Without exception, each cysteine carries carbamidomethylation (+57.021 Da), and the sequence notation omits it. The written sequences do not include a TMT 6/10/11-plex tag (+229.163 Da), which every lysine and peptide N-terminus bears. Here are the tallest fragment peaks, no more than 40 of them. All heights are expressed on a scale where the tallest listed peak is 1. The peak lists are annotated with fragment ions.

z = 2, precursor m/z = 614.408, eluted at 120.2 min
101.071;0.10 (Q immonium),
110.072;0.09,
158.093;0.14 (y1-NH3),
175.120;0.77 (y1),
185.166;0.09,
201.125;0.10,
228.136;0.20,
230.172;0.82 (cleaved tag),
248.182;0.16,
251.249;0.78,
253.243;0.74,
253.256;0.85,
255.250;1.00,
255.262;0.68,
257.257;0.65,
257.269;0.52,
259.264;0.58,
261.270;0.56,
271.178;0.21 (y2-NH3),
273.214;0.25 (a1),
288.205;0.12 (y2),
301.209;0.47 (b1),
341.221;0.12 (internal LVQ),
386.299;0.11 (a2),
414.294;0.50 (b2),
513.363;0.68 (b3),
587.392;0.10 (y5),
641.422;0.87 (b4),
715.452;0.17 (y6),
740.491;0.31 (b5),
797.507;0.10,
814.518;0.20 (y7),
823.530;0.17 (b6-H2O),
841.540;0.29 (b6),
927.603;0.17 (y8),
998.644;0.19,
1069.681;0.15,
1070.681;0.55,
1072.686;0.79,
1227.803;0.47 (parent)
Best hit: ALVQVTVLR (0.99)
Intensity explained: 45% | Bond coverage: 8 of 8 | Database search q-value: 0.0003 | Observed mass: 1226.801 Da | Residues the ladder does not order: none

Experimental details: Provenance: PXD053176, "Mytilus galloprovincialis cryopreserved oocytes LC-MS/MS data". The sample material stems from Mytilus galloprovincialis. Recorded for this sample: material: oocytes; multiplexed conditions: seawater control, DMSO 1.5 M, ethylene glycol 1.5 M, each cryoprotectant with flash freezing or monitored slow freezing; fraction: 8. Digestion of the proteins employed trypsin. Spectrometer: LTQ Orbitrap Elite.